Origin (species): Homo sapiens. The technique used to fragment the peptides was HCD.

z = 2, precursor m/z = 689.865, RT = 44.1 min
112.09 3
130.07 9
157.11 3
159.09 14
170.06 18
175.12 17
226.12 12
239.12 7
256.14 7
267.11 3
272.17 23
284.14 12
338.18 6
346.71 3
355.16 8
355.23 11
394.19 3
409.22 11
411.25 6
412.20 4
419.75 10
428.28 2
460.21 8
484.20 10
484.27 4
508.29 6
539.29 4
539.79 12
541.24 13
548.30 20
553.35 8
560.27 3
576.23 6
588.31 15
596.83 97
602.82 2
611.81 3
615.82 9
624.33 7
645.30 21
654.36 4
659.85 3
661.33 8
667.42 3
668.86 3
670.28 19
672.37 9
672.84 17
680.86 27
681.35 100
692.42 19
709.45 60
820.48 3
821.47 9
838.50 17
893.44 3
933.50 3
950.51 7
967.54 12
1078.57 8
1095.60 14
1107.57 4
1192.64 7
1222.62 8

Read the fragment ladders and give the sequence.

The neutral mass is 1377.715 Da for the 2+ precursor at m/z 689.865.

y series, reading in from the C-terminus, initial value water plus a proton (19.018):
y1 175.12: +156.10 = R
y2 272.17: +97.05 = P
y3 428.28: +156.11 = R
y? 709.45: +281.17 = a gap, not read here
y? 838.50: +129.05 = E
y? 967.54: +129.04 = E
y? 1095.60: +128.06 = Q
y? 1192.64: +97.04 = P
The last y ion falls 186.08 short of MH+, which corresponds to W

b fragments, read from the N-terminus, starting with one proton (1.007):
b2 284.14: +283.13 = perhaps P + W (order unknown)
b3 412.20: +128.06 = Q
b4 541.24: +129.04 = E
b5 670.28: +129.04 = E
b? 1107.57: +437.29 = a gap, not read here
How far from the last b ion to MH+ minus water? 253.14 = perhaps P + R (order unknown)

From these steps alone: WPQEE[281.17]RPR.

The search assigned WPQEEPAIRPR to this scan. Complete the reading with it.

The gap of 281.17 is PAI, calculated 281.174.
Calculated mass 1377.715 Da; observed 1377.715 Da.

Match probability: 99%
Labelled peaks: 112.09 is R-NH3 immonium | 157.11 is y1-H2O | 159.09 is W immonium | 175.12 is y1 | 226.12 is int. PQ | 256.14 is a2 | 272.17 is y2 | 284.14 is b2 | 346.71 is y6-NH3 2+ | 355.16 is int. PQE | 355.23 is y6 2+ | 394.19 is b3-H2O | 411.25 is y3-NH3 | 412.20 is b3 | 419.75 is y7 2+ | 428.28 is y3 | 484.20 is int. PQEE | 484.27 is y8 2+ | 539.29 is y9-H2O 2+ | 539.79 is y9-NH3 2+ | 541.24 is b4 | 548.30 is y9 2+ | 588.31 is y10-NH3 2+ | 596.83 is y10 2+ | 670.28 is b5 | 680.86 is precursor-H2O 2+ | 681.35 is precursor-NH3 2+ | 692.42 is y6-NH3 | 709.45 is y6 | 820.48 is y7-H2O | 821.47 is y7-NH3 | 838.50 is y7 | 950.51 is y8-NH3 | 967.54 is y8 | 1078.57 is y9-NH3 | 1095.60 is y9 | 1107.57 is b9 | 1192.64 is y10